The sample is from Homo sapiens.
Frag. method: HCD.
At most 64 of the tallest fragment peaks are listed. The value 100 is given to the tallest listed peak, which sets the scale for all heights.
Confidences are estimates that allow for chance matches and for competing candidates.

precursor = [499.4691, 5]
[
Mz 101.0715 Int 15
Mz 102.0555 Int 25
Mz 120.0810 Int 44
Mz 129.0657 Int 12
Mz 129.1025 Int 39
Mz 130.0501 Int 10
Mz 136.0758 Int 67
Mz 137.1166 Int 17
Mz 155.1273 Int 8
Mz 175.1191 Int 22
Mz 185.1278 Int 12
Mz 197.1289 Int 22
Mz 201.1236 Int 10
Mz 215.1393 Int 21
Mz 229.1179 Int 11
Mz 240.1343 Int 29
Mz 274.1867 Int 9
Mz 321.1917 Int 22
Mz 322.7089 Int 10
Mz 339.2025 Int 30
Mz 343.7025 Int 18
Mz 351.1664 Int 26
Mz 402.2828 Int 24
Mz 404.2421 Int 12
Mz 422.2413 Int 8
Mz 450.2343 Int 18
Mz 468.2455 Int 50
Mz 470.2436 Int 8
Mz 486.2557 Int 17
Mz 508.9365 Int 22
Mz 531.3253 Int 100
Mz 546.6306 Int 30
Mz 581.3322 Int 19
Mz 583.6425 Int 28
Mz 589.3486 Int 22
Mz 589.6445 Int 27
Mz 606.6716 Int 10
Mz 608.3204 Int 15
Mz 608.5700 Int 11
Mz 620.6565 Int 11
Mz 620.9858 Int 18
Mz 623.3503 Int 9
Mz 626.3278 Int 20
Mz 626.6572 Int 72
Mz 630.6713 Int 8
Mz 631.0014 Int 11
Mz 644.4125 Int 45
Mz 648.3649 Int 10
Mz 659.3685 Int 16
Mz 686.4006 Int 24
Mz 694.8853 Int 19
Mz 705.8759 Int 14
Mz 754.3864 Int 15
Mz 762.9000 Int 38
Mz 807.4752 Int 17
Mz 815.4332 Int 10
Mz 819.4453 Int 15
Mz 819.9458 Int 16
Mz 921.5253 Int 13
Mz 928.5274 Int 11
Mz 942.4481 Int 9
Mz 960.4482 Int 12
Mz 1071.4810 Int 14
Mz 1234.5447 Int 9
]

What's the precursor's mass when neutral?
2492.309 Da, calculated as (m/z − 1.00728) × 5.

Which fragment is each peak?
- imm(Q), 101.0715
- a1, 102.0555
- imm(F), 120.0810
- imm(Y), 136.0758
- y1, 175.1191
- int(VE-28), 201.1236
- int(VE), 229.1179
- b2-18, 240.1343
- y2, 274.1867
- y5^2+, 322.7089
- b3-18, 339.2025
- y3, 402.2828
- y6^2+, 404.2421
- b4-18, 468.2455
- b4, 486.2557
- y12^3+, 508.9365
- y4, 531.3253
- y13^3+, 546.6306
- b5-18, 581.3322
- y14^3+, 589.6445
- y5, 644.4125
- y10^2+, 648.3649
- y11^2+, 705.8759
- y12-17^2+, 754.3864
- y12^2+, 762.9000
- y6, 807.4752
- y13^2+, 819.4453
- y13^2+ isotope, 819.9458

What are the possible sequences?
{"EKVELQELNDRFANYIEKVR": "very high, 99%"}

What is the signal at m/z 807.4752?
m/z 807.4752, ion y6, the last 6 residues (YIEKVR), charge 1+.

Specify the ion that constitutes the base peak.
The peak at m/z 531.3253 is the ion y4, which here means the last 4 residues (EKVR), charge 1+.

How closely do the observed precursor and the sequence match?
Calculated m/z: 499.4677; error: +2.7 ppm.